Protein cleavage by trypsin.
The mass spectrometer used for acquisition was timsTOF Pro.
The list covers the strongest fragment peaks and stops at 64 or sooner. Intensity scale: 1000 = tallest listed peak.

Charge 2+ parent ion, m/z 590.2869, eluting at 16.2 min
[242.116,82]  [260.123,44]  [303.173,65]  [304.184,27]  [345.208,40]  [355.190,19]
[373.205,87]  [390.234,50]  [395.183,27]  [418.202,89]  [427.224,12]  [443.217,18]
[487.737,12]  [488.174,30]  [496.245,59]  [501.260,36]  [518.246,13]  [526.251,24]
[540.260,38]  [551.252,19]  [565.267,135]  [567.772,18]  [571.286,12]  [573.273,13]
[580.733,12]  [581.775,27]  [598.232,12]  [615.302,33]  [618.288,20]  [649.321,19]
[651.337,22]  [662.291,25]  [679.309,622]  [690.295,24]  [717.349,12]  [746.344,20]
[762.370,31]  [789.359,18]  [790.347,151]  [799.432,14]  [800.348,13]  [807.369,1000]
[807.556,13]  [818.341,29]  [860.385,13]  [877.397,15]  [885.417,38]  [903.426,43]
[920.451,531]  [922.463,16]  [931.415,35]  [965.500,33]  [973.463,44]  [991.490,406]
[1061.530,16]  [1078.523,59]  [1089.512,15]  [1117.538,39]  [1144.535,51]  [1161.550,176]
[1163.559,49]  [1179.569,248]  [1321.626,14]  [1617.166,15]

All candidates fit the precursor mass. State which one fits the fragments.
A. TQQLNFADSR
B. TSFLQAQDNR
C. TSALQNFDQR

Select C (TSALQNFDQR).

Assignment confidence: 99%
Ion assignments: b3-18 = 242.116 | b3 = 260.123 | y2 = 303.173 | a4 = 345.208 | b4-18 = 355.190 | b4 = 373.205 | y6-18(2+) = 395.183 | y3 = 418.202 | internal-ALQN = 427.224 | y8-17(2+) = 487.737 | y8(2+) = 496.245 | b5 = 501.260 | y4 = 565.267 | prec-17(2+) = 581.775 | b6 = 615.302 | y5-17 = 662.291 | y5 = 679.309 | b7 = 762.370 | y6-18 = 789.359 | y6-17 = 790.347 | y6 = 807.369 | b8-17 = 860.385 | b8 = 877.397 | y7-17 = 903.426 | y7 = 920.451 | y8-18 = 973.463 | y8 = 991.490 | y9 = 1078.523 | prec = 1179.569